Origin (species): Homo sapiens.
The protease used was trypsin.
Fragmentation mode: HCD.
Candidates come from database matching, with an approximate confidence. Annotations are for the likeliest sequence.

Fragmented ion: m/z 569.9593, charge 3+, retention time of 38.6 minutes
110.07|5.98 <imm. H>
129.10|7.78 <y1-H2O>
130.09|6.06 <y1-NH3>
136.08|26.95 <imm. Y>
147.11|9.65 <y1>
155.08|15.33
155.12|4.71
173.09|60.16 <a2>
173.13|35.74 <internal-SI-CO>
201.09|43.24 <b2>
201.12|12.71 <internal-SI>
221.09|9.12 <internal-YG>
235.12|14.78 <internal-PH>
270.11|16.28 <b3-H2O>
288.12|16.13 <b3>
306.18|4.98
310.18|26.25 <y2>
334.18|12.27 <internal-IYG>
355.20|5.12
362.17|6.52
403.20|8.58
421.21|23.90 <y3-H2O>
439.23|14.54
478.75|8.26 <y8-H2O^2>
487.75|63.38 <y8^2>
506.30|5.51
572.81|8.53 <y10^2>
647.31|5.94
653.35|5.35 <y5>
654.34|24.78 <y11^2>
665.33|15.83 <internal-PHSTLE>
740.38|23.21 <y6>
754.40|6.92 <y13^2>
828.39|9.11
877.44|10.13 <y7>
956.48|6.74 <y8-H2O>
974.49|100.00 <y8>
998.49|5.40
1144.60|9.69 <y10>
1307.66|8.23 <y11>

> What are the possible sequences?
AQ[Deamidated]SIYGIPHSTLEYK
Match confidence: secure, 99%

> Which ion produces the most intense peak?
The ion y8 accounts for m/z 974.49: the last 8 residues (PHSTLEYK), charge 1+.

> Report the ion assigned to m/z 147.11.
m/z 147.11 is due to y1, that is, the last residue (K), charge 1+.

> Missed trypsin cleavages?
No missed sites.

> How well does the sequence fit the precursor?
Error in ppm: +2.6 (calculated m/z 569.9578).